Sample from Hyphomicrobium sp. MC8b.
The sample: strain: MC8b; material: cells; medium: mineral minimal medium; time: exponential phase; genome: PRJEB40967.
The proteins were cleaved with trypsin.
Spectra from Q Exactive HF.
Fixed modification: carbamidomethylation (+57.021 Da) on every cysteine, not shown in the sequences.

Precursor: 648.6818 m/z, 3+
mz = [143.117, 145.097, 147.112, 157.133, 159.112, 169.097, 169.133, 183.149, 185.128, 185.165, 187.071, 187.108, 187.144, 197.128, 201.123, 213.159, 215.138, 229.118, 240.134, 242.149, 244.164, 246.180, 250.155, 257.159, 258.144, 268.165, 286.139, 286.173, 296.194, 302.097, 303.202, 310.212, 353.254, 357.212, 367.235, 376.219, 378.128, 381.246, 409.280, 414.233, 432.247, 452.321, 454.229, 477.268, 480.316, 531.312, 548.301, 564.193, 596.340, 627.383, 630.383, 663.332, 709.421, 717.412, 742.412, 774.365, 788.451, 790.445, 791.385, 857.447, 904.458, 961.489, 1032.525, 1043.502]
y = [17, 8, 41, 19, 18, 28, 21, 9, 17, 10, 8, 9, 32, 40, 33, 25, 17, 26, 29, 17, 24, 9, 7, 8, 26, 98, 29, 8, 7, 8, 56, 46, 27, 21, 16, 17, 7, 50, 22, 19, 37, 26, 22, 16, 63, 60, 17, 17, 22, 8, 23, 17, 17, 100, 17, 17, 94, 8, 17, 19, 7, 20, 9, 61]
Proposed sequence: APVIVFDDADIASVVEGVK
P(correct): 99%
Could also be: none
Elemental formula: C88H142N20O29; Mass error: -0.8 ppm; Matched intensity: 78%; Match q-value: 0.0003; From protein: Aminobutyraldehyde dehydrogenase (SAMN04488557_2568, A0A1I7NL48); Neutral mass: 1943.024 Da
Fragment annotation:
y7	717.412
b3	268.165
y8	788.451
b5	480.316
b10	1043.502
y5	531.312
y3	303.202
b4	381.246
internal PVI	310.212
y1	147.112
internal PV	197.128
y4	432.247
internal DI-CO	201.123
internal ASV-H2O	240.134
internal VEG	286.139
b2	169.097
a4	353.254
a5	452.321
internal DI	229.118
internal ASV	258.144
internal VI	213.159
y6	630.383
internal PVIV	409.280
internal PV-CO	169.133
internal ASVV	357.212
internal IA-CO	157.133
b8	857.447
y4-H2O	414.233
internal SV-CO	159.112
internal IA	185.128
b7	742.412
internal VI-CO	185.165
y2	246.180
internal SV	187.108
y5-H2O 2+	257.159
b6	627.383
y3-NH3	286.173
internal DDA	302.097
internal DA	187.071
internal FDD	378.128
b3-H2O	250.155